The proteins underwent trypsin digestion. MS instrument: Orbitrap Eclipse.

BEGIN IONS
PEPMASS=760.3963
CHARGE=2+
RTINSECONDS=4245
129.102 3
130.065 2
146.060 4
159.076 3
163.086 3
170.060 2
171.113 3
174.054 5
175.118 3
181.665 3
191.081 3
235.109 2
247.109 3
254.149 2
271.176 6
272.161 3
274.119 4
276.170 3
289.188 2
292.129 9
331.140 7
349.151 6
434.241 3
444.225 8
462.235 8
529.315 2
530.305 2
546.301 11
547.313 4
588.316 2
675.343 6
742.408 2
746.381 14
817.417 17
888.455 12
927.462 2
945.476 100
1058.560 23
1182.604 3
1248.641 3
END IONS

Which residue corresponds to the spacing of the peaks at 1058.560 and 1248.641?
They sit 190.081 apart, and that matches tryptophan (W) with oxidation to kynurenine (residue mass 190.074).

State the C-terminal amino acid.
Arginine, R.

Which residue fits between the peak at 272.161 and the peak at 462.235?
Peak-to-peak difference 190.074; matches tryptophan (W) with oxidation to kynurenine, residue mass 190.074.

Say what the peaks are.
175.118 [y1 +R] | 546.301 [y5] | 675.343 [y6 +E] | 746.381 [y7 +A] | 817.417 [y8 +A] | 888.455 [y9 +A] | 945.476 [y10 +G] | 1058.560 [y11 +I] | 1248.641 [y12 +W[+3.9949]] | 171.113 [b2 +IG] | 272.161 [b3 +T] | 462.235 [b4 +W[+3.9949]] | 927.462 [y10-H2O] | 254.149 [b3-H2O] | 444.225 [b4-H2O] | 434.241 [a4] | 159.076 [int. GT] | 274.119 [int. TW[+3.9949]-H2O] | 292.129 [int. TW[+3.9949]] | 331.140 [int. GTW[+3.9949]-H2O] | 349.151 [int. GTW[+3.9949]]

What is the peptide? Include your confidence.
IGTW[+3.9949]IGAAAEGQVSR [fairly confident]